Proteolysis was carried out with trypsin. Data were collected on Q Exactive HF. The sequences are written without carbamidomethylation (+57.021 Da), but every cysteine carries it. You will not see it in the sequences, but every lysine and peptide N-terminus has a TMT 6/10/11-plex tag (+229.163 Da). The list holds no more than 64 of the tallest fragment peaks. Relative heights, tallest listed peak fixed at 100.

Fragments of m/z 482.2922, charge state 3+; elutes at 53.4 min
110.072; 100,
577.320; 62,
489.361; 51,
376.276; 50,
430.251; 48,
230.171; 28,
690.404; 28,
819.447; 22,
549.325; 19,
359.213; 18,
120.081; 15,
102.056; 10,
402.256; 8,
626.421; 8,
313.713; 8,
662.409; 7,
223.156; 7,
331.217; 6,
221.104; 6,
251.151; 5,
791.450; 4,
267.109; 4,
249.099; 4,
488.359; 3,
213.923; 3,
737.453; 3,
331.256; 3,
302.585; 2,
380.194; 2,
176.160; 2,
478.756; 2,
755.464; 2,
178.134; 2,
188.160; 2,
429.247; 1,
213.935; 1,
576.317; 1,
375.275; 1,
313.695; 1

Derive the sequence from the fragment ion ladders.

The precursor m/z of 482.2922 at charge 3+ translates to a neutral mass of 1443.855 Da.

From a start of water plus a proton (19.018), the y ions read from the C-terminal end:
y1 376.276: +357.258 = K(+229.16)
y2 489.361: +113.085 = L/I
y3 626.421: +137.060 = H
y4 755.464: +129.043 = E
What remains between the final y ion and the whole peptide (MH+)? 689.40 = a gap, left open

In the b series, reading runs from the N-terminus and begins at a proton (1.007):
b1 359.213: +358.206 = E with the terminal +229.16
b2 430.251: +71.038 = A
b3 577.320: +147.069 = F
b4 690.404: +113.084 = L/I
b5 819.447: +129.043 = E
Last b ion to MH+ minus water: 607.40 = a gap, left open

Matched peptide: EAFLEHLK. Calculated mass: 1443.849 Da. Note that the steps do not separate L from I.

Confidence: 99%
Interpreted peaks: 102.056 = imm(E) | 110.072 = imm(H) | 120.081 = imm(F) | 223.156 = int HL-CO | 230.171 = intact tag | 249.099 = int EH-H2O | 251.151 = int HL | 267.109 = int EH | 313.713 = y3^2 | 331.217 = a1 | 359.213 = b1 | 376.276 = y1 | 380.194 = int LEH | 402.256 = a2 | 430.251 = b2 | 478.756 = b6^2 | 489.361 = y2 | 549.325 = a3 | 577.320 = b3 | 626.421 = y3 | 662.409 = a4 | 690.404 = b4 | 737.453 = y4-H2O | 755.464 = y4 | 791.450 = a5 | 819.447 = b5